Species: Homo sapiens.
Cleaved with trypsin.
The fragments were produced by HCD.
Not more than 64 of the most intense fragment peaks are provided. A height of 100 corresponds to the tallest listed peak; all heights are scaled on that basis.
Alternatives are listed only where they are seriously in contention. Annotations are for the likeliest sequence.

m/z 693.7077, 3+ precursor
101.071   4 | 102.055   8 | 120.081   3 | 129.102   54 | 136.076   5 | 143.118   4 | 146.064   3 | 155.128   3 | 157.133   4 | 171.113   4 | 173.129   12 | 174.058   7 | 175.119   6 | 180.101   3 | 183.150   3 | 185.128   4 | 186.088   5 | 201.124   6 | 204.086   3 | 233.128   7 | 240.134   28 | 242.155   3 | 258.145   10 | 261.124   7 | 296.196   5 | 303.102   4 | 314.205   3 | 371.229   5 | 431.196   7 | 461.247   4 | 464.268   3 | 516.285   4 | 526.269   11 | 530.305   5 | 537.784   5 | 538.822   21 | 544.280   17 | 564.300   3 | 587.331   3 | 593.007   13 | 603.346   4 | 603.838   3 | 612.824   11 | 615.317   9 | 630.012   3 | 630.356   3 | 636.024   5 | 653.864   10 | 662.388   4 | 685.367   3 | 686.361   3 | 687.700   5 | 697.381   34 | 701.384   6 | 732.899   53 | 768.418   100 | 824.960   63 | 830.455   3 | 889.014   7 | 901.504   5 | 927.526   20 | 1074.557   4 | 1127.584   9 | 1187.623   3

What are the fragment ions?
y1 +R at 175.119 | y10^2+ at 538.822 | y11^2+ +E at 603.346 | y12^2+ +T at 653.864 | y13^2+ +S at 697.381 | y14^2+ +A at 732.899 | y15^2+ +A at 768.418 | y16^2+ +L at 824.960 | y17^2+ +K at 889.014 | y17^3+ at 593.007 | y18^3+ +E at 636.024 | b1 +[+42.0106]-M at 174.058 | b2 +E at 303.102 | b3 +K at 431.196 | b4 +L at 544.280 | b5 +A at 615.317 | b6 +A at 686.361 | y10-NH3^2+ at 530.305 | b4-H2O at 526.269 | a1 at 146.064 | a4 at 516.285 | precursor-H2O^3+ at 687.700 | LG-CO internal at 143.118 | LA-CO internal at 157.133 | LG internal at 171.113 | LA internal at 185.128 | QG internal at 186.088 | EK-H2O internal at 240.134 | EK internal at 258.145 | EKL internal at 371.229 | Q immonium at 101.071 | E immonium at 102.055

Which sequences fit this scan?
[+42.0106]-MEKLAASTEPQGPRPVLGR
Confidence: confident